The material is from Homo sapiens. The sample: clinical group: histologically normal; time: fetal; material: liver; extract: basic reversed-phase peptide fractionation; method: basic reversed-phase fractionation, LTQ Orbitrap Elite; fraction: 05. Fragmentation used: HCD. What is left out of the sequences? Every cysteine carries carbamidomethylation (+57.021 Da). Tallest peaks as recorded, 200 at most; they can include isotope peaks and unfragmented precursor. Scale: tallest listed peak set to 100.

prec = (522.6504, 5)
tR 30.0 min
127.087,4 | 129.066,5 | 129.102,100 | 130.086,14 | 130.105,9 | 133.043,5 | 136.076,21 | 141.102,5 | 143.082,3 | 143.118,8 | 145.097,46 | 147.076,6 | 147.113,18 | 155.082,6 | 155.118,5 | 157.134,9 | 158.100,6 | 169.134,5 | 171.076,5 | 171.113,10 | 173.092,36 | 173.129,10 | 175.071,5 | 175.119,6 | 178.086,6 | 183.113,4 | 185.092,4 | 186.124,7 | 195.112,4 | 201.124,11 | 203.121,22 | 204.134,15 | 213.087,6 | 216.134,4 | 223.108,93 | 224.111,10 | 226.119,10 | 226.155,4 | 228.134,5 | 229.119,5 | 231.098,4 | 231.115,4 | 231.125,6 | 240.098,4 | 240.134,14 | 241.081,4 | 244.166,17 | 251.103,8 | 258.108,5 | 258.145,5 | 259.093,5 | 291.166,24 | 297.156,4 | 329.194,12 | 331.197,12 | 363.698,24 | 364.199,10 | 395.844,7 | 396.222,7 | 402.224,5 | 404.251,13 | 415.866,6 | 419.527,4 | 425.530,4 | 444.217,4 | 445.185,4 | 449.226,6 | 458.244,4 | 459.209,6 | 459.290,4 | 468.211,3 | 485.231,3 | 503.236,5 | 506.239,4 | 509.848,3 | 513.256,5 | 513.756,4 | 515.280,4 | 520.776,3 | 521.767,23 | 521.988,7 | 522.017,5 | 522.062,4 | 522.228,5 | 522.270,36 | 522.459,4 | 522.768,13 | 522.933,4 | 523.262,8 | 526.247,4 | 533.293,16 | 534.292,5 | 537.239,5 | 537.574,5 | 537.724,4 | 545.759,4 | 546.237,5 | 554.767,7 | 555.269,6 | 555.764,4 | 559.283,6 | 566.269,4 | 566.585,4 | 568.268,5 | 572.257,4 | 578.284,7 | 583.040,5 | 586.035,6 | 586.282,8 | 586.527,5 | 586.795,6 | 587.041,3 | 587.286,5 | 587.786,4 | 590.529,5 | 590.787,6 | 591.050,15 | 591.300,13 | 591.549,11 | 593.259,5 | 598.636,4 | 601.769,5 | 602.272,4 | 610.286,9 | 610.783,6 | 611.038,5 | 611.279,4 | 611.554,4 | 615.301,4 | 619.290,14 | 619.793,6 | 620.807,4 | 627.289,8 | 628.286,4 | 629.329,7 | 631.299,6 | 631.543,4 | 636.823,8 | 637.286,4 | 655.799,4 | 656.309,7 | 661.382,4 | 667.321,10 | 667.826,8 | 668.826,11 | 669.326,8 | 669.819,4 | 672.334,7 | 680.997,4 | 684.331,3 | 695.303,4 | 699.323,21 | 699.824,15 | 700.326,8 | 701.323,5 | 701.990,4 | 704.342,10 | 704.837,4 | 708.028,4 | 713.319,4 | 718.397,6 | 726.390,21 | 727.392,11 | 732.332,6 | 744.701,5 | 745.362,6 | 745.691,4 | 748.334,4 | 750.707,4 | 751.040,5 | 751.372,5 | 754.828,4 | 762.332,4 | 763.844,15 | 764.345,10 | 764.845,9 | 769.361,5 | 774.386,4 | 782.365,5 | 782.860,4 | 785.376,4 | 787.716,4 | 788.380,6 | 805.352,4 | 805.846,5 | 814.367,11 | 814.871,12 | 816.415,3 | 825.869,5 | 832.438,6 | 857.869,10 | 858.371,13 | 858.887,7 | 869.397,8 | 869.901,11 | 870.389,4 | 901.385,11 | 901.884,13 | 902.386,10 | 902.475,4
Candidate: SYEKHEDANKAVEEM[Oxidation]NGKEISGK [99%]
Mass error: +3.1 ppm
Bond coverage: 14 of 22
Protein: Polyadenylate-binding protein 4 (PABPC4, Q13310)
Protein's organism: Homo sapiens
Measured neutral mass: 2608.216 Da
Peak labels: 129.102 y1-H2O | 130.086 y1-NH3 | 130.105 y1-H2O M+1 | 136.076 Imm-Y | 147.113 y1 | 186.124 y2-H2O | 204.134 y2 | 223.108 a2 | 224.111 a2 M+1 | 251.103 b2 | 258.145 y5-H2O^2+ | 291.166 y3 | 331.197 y6^2+ | 404.251 y4 | 445.185 b7^2+ | 509.848 prec-CH4SO^5+ | 515.280 y5-H2O | 522.768 y10-CH4SO^2+ | 533.293 y5 | 534.292 y5 M+1 | 537.724 b9^2+ | 545.759 y10-H2O^2+ | 554.767 y10^2+ | 555.269 y10^2+ M+1 | 587.286 y11-CH4SO^2+ | 587.786 y11-CH4SO^2+ M+1 | 593.259 b15^3+ | 601.769 b10^2+ | 602.272 b10^2+ M+1 | 610.286 y11-H2O^2+ | 610.783 y11-H2O^2+ M+1 | 611.279 y11-H2O^2+ M+2 | 619.290 y11^2+ | 619.793 y11^2+ M+1 | 627.289 b5-H2O | 636.823 y12-CH4SO^2+ | 637.286 b11^2+ | 661.382 y6 | 668.826 y12^2+ | 669.326 y12^2+ M+1 | 704.342 y13^2+ | 704.837 y13^2+ M+1 | 816.415 y15-H2O^2+